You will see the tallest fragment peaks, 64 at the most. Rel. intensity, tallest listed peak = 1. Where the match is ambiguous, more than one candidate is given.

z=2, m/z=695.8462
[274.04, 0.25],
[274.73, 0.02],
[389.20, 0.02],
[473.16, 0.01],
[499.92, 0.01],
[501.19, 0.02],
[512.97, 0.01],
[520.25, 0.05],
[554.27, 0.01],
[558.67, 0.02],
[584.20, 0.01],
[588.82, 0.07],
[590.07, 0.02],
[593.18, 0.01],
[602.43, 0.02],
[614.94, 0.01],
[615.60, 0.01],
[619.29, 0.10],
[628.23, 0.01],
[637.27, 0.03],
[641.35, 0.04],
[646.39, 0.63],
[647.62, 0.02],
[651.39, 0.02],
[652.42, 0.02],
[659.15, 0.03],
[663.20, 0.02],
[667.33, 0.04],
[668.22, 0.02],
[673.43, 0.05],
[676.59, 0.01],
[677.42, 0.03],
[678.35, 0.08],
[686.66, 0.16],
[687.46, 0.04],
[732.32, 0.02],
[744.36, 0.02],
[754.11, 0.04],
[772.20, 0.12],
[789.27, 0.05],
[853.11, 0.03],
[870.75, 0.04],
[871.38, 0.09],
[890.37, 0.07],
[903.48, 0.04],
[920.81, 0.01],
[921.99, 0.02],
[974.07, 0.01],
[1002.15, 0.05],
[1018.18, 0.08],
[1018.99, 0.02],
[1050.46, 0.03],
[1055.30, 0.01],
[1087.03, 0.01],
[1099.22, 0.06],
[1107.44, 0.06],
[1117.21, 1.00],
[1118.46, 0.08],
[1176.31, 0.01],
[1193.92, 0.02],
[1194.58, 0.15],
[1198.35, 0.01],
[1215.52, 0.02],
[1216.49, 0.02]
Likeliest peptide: VPSGC[Carbamidomethyl]TGIVMDVR [confident, 99%]
Formula: C57H99N17O19S2
Precursor error: +2.4 ppm
Share of listed intensity explained: 71%
Bond coverage: 12 of 12
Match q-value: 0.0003
Annotated peaks: 1117.21 b11+; 646.39 y12++; 274.04 y2+; 686.66 precursor-H2O++; 1194.58 y11+; 772.20 b8+; 619.29 y5+; 871.38 b9+; 890.37 y8+; 1107.44 y10+; 520.25 y4+; 789.27 y7+; 641.35 b7-H2O+; 754.11 b8-H2O+; 1050.46 y9+; 659.15 b7+; 389.20 y3+; 732.32 y6+; 744.36 a8+; 1216.49 b12+

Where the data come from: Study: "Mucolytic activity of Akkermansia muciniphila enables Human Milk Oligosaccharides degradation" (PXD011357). organism=Akkermansia muciniphila ATCC BAA-835. The study asks whether Akkermansia muciniphila can grow on human milk and degrade human milk oligosaccharides using its mucin-degrading enzymes. Label-free proteomics compared cells grown in basal medium with purified mucin (15 h) against cells grown with 10% human milk (48 h), with 4 biological replicates each and each gel lane cut into three slices. The sample: strain: Muc T (ATCC BAA-835); material: cells; genotype: wild type; medium: basal medium with 0.5% purified mucin; time: 15 h. Proteins were digested with trypsin. Mass spectrometer: LTQ Orbitrap. Fragmentation method: CID. MS2 resolution: low (0.5 m/z tolerance).